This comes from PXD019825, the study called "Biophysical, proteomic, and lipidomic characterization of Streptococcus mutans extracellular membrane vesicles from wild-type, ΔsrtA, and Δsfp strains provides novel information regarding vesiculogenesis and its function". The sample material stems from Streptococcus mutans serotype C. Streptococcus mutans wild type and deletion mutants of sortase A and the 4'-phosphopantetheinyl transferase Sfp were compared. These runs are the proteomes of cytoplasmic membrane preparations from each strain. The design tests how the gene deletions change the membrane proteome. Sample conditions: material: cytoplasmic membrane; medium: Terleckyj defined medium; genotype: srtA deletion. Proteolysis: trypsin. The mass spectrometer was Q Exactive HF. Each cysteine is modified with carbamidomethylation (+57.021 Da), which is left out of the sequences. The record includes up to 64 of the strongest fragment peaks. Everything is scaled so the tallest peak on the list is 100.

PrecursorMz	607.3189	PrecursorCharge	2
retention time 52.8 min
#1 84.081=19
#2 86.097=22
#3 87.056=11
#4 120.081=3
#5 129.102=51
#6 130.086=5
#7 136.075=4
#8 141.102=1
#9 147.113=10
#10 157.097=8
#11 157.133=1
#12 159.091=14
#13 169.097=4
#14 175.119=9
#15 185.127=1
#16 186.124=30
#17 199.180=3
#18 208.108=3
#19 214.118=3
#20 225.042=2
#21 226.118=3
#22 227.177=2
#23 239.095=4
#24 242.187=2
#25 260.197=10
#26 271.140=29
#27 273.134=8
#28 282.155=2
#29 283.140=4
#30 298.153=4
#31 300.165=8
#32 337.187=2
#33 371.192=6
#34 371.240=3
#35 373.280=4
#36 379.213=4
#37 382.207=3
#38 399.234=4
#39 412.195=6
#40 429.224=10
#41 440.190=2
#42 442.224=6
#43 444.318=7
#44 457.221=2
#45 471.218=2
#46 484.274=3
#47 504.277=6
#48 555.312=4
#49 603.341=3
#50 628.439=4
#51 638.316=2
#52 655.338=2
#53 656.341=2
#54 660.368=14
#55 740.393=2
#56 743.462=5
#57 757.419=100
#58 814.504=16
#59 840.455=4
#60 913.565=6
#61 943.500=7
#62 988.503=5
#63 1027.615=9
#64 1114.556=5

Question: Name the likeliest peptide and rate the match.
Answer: VGNWPGVTVER (99%)

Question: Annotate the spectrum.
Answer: 757.419 is y7, 129.102 is a2, 271.140 is b3, 159.091 is imm W, 660.368 is y6, 87.056 is imm N, 429.224 is a4, 175.119 is y1, 157.097 is b2, 943.500 is y8, 504.277 is y4, 1114.556 is y10, 379.213 is y7 2+, 603.341 is y5, 740.393 is y7-NH3, 457.221 is b4, 440.190 is b4-NH3
Likely also present: GKNVADAIAILK [z=2] - 147.113 is y1, 186.124 is b2, 260.197 is y2, 300.165 is b3, 373.280 is y3, 399.234 is b4, 444.318 is y4, 628.439 is y6, 743.462 is y7, 814.504 is y8, 840.455 is b9, 913.565 is y9, 1027.615 is y10